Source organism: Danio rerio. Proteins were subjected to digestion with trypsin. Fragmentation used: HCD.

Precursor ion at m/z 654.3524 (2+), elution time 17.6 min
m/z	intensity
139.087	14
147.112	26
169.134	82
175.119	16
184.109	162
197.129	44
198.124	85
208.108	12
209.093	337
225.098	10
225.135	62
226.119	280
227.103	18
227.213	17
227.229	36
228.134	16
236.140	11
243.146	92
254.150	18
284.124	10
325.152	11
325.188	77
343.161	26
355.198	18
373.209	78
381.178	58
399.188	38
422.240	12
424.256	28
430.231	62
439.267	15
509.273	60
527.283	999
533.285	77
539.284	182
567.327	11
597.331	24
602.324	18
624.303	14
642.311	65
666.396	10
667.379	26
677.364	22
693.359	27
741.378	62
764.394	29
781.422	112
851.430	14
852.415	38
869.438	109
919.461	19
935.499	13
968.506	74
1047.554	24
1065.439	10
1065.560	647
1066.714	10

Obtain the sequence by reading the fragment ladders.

Precursor m/z = 654.3524, charge = 2+, neutral mass = 1306.690 Da.

y series, read from the C-terminus, starting from water plus a proton (19.018):
y1 147.112: +128.094 = K
y3 373.209: +226.097 = possibly E + P (order not shown)
y4 430.231: +57.022 = G
y5 527.283: +97.052 = P
y6 642.311: +115.028 = D
y7 741.378: +99.067 = V
y8 869.438: +128.060 = Q
y9 968.506: +99.068 = V
y10 1065.560: +97.054 = P
Delta (MH+ - last y): 242.14 = possibly E + L/I, or K + N (order not shown)

b fragments, read from the N-terminus, starting with one proton (1.007):
b2 243.146: +242.139 = possibly E + L/I, or K + N (order not shown)
b4 439.267: +196.121 = possibly P + V (order not shown)
b5 567.327: +128.060 = Q
b6 666.396: +99.069 = V
b7 781.422: +115.026 = D
b9 935.499: +154.077 = possibly G + P (order not shown)
From the final b ion to the whole peptide (MH+ minus water): 354.19 = unidentified residues

Sequence with mass gaps: {242.139}PVQVDPG{226.097}K.

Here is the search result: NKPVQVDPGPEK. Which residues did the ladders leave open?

Gap 242.139 -> NK (242.138)
Gap 226.097 -> PE (226.095)
Total: 1306.688 Da calculated, 1306.690 Da from the precursor.

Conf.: 99%
What each peak is:
  147.112 y1
  169.134 int(PV-CO)
  197.129 int(PV)
  209.093 int(PE-H2O)
  225.135 b2-H2O
  226.119 b2-NH3
  227.103 int(PE)
  228.134 int(VQ)
  243.146 b2
  284.124 int(GPE)
  325.188 b6-NH3^2
  343.161 int(QVD)
  355.198 y3-H2O
  373.209 y3
  381.178 int(PGPE)
  422.240 b4-NH3
  424.256 int(PVQV)
  430.231 y4
  439.267 b4
  509.273 y5-H2O
  527.283 y5
  533.285 y10^2
  539.284 int(PVQVD)
  567.327 b5
  597.331 y11^2
  624.303 y6-H2O
  642.311 y6
  666.396 b6
  741.378 y7
  764.394 b7-NH3
  781.422 b7
  851.430 y8-H2O
  852.415 y8-NH3
  869.438 y8
  935.499 b9
  968.506 y9
  1047.554 y10-H2O
  1065.560 y10